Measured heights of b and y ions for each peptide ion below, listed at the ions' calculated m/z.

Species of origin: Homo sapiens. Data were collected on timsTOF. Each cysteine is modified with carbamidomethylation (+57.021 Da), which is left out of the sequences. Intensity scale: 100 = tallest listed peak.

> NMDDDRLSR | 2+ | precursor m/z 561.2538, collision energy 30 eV
246.091,62 = b(2)
375.235,73 = y(3)
531.336,64 = y(4)
591.172,44 = b(5)
646.363,34 = y(5)
747.273,44 = b(6)
761.390,65 = y(6)
860.357,100 = b(7)
876.417,79 = y(7)
947.389,46 = b(8)
1007.457,60 = y(8)

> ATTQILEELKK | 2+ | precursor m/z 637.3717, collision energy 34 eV
275.208,60 = y(2)
388.292,44 = y(3)
402.198,17 = b(4)
515.282,100 = b(5)
517.334,45 = y(4)
628.366,64 = b(6)
646.377,57 = y(5)
759.461,65 = y(6)
872.545,31 = y(7)
886.452,43 = b(8)
999.536,23 = b(9)
1000.604,27 = y(8)
1101.651,25 = y(9)

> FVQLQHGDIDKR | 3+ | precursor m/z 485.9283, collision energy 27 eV
303.214,95 = y(2)
420.720,92 = y(7)++
605.320,85 = y(10)++
616.345,47 = b(5)
646.352,52 = y(5)
654.855,69 = y(11)++
703.373,100 = y(6)
840.432,30 = y(7)
968.491,38 = y(8)
1081.575,30 = y(9)

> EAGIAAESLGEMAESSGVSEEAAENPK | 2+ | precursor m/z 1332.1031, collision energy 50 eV
244.166,81 = y(2)
371.193,35 = b(4)
442.230,52 = b(5)
487.251,42 = y(4)
513.267,56 = b(6)
558.288,37 = y(5)
629.325,90 = y(6)
642.309,63 = b(7)
758.368,43 = y(7)
842.425,54 = b(9)
899.447,35 = b(10)
974.443,100 = y(9)
1028.490,31 = b(11)
1130.532,50 = y(11)
1217.564,44 = y(12)
1230.567,46 = b(13)
1304.596,72 = y(13)
1504.676,35 = y(15)

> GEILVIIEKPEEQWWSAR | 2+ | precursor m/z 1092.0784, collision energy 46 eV
413.239,54 = b(4)
512.308,49 = b(5)
519.267,60 = y(4)
867.519,66 = b(8)
1188.543,100 = y(9)
1445.681,32 = y(11)